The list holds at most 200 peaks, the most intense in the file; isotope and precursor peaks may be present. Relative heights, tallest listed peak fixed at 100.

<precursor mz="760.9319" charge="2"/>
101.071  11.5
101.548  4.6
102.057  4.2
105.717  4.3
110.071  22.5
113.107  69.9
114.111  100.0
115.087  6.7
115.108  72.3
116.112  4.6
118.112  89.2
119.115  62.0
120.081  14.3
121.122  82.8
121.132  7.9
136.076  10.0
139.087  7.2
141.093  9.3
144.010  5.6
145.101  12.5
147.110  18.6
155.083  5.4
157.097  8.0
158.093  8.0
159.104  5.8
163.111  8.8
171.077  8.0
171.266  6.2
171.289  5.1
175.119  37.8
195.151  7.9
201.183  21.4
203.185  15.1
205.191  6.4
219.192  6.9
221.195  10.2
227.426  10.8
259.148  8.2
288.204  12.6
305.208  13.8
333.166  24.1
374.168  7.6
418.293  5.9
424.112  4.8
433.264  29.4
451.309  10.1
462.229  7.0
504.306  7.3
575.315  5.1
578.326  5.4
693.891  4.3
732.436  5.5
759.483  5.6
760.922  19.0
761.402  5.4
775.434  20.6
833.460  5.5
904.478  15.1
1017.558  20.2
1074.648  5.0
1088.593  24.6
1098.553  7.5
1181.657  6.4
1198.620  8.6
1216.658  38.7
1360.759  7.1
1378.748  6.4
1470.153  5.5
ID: [+304.2054]-QALESILASER
Conf.: very high
Modifications: an iTRAQ 8-plex tag on the N-terminus; Molecular formula: C58[13C]7H113N18[15N]O22; Precursor mass error: -1.3 ppm; Cleavages seen: 8 of 10; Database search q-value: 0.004; Residues the ladder does not order: A8-E10
Annotated peaks:
114.111  reporter
118.112  reporter
121.122  reporter
115.108  reporter
113.107  reporter
119.115  reporter
175.119  y1
433.264  b1
1088.593  y10
775.434  y7
1017.558  y9
904.478  y8
101.071  Imm-Q
158.093  y1-NH3
374.168  y3-NH3
504.306  b2
462.229  y4
833.460  b5
575.315  y5
116.112  reporter

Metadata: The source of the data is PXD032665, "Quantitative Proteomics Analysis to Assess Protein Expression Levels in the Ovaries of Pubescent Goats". Taxon: Capra hircus. The sample: strain: Anhui white goat; material: ovary; itraq mix: prepubertal and pubertal ovaries. The peptides come from proteins digested with trypsin. Instrument: Q Exactive HF.